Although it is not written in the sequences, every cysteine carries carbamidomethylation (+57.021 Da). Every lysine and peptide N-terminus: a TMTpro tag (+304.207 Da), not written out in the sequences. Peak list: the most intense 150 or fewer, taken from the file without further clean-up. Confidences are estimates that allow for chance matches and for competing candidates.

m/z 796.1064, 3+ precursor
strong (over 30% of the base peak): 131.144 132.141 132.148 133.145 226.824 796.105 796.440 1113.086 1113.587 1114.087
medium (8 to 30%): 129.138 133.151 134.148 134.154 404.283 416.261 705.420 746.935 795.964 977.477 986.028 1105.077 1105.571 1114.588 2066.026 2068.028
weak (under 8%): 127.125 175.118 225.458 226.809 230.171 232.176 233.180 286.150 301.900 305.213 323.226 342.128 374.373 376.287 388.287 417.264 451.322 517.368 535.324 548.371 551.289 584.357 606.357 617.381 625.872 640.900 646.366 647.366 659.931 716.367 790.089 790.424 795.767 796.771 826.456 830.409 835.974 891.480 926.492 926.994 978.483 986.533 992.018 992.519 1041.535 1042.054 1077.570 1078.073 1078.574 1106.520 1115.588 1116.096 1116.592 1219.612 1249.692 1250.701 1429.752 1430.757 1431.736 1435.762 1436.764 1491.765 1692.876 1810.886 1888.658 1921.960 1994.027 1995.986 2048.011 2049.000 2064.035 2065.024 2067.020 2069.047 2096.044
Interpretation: VMAEKLEFNGQDLQR (almost certain)
Chemical formula: C92[13C]14H174N24[15N]4O31S; Calculated monoisotopic mass: 2385.2972 Da; Precursor error: +0.1 ppm; Backbone bonds with an ion: 11 of 14; Precursor neutral mass: 2385.297 Da; Order not fixed by the main ion series: G10-D12, L13-Q14
Matched peaks:
p³⁺	796.105
tag reporter	131.144
p³⁺ 13C	796.440
tag reporter	132.141
tag reporter	132.148
tag reporter	133.145
tag reporter	134.148
y3	416.261
tag reporter	133.151
tag reporter	129.138
b1	404.283
tag reporter	134.154
b7²⁺	705.420
b12²⁺	986.028
y8	977.477
p³⁺ 13C2	796.771
cleaved tag	305.213
tag reporter	127.125
y14²⁺	992.018
b5²⁺	584.357
y1	175.118
y13²⁺	926.492
y10	1219.612
y7	830.409
y14²⁺ 13C	992.519
a1	376.287
y6	716.367
y11²⁺	826.456
b9²⁺	835.974
y9	1106.520
b2	535.324
y13²⁺ 13C	926.994
b6²⁺	640.900
b3	606.357
y3 13C	417.264
b12²⁺ 13C	986.533
y8 13C	978.483
y2-NH3	286.150

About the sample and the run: For digestion, trypsin was used. Spectra were acquired on Orbitrap Fusion Lumos.